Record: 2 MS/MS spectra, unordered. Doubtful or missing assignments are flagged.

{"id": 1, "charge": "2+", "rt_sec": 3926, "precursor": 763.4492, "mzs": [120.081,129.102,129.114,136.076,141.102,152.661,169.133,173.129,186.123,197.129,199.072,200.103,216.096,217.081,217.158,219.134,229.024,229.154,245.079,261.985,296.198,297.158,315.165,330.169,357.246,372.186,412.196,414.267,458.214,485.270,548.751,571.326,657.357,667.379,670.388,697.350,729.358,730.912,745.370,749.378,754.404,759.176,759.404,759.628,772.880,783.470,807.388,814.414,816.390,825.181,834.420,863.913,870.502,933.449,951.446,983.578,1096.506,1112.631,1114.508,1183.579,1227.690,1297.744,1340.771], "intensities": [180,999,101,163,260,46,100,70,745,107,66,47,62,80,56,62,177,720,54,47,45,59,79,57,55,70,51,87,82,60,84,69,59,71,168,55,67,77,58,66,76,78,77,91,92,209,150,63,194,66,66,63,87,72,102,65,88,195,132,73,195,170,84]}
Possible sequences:
* K(cam)LGGSAVISLEGKPL [likely]
* (cam)-KLGGSAVISLEGKPL [long shot]
Fragment annotation for the leading candidate: {"229.154": "y2", "783.470": "b8", "1112.631": "b11", "1227.690": "y13", "1297.744": "b13", "670.388": "b7", "870.502": "b9", "414.267": "y4", "1340.771": "y14", "315.165": "internal EGK", "571.326": "b6", "983.578": "b10", "216.096": "internal GSA", "357.246": "y3"}

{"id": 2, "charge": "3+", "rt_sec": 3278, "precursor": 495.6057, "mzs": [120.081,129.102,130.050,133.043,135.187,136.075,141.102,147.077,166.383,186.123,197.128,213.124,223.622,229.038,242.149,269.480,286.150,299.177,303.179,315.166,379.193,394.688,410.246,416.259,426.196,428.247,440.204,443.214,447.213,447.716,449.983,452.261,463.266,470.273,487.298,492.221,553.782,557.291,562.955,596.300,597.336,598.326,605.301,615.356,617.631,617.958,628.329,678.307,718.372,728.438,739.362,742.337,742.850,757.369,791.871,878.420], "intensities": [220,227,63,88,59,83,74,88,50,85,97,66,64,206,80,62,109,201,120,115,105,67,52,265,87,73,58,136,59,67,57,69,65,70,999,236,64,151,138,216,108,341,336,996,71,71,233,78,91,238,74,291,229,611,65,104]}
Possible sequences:
* (cam)-KEIEAEIQALRQ [toss-up]
* KE(cam)IEAEIQALRQ [long shot]
* K(cam)EIEAEIQALRQ [long shot]
Fragment annotation for the leading candidate: {"487.298": "y4", "615.356": "y5", "757.369": "b6", "598.326": "y5-NH3", "416.259": "y3", "728.438": "y6", "628.329": "b5", "557.291": "b4", "443.214": "internal EIEA", "303.179": "y2", "315.166": "b2", "286.150": "y2-NH3", "379.193": "b6^2", "147.077": "y1", "186.123": "b1", "242.149": "internal IQ", "739.362": "b6-H2O", "428.247": "b3", "470.273": "y4-NH3", "130.050": "y1-NH3"}

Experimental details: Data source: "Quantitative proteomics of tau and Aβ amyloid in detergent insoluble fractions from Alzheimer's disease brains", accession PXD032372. The analysed material came from Homo sapiens. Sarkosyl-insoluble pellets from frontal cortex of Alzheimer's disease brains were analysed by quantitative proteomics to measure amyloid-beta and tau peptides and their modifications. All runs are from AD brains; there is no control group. Peptides were generated by digestion with Lys-N. Instrument: Orbitrap Eclipse, HCD.